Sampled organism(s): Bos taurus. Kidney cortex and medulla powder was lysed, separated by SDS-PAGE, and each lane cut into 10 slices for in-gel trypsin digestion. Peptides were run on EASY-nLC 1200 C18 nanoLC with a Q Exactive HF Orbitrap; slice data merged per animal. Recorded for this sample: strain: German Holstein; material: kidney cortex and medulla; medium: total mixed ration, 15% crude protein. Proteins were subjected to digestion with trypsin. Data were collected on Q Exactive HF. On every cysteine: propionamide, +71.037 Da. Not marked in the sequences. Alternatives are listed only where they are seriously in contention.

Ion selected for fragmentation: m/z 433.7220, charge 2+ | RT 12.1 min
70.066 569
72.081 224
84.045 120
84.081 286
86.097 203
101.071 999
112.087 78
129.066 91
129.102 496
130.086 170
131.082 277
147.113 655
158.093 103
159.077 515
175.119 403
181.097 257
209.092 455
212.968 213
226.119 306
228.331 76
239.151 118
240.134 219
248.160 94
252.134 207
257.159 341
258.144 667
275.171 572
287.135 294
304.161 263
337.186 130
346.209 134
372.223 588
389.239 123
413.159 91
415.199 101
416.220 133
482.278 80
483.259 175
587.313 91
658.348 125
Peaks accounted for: y1 (147.113); y2 (275.171); y3 (372.223); y5 (587.313); y6 (658.348); b2 (209.092); y1-18 (129.102); y1-17 (130.086); y2-18 (257.159); y2-17 (258.144); y4-17 (483.259); a1 (84.045); a2 (181.097); a3 (252.134); int. AS-28 (131.082); int. AS (159.077); int. QP (226.119); int. ASQ (287.135); immonium P (70.066); immonium K-17 (84.081); immonium Q (101.071)
Leading candidate: (-17.03)-QPASQPQK - 99%
Elemental formula: C37H59N11O13
Calculated mass: 865.4294 Da
Error: +0.1 ppm
Matched intensity: 74%
Bond coverage: 5 of 7
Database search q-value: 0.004
Species: Bos taurus
Observed mass: 865.429 Da
Stretches of unproven order: Q1-P2, S4-Q5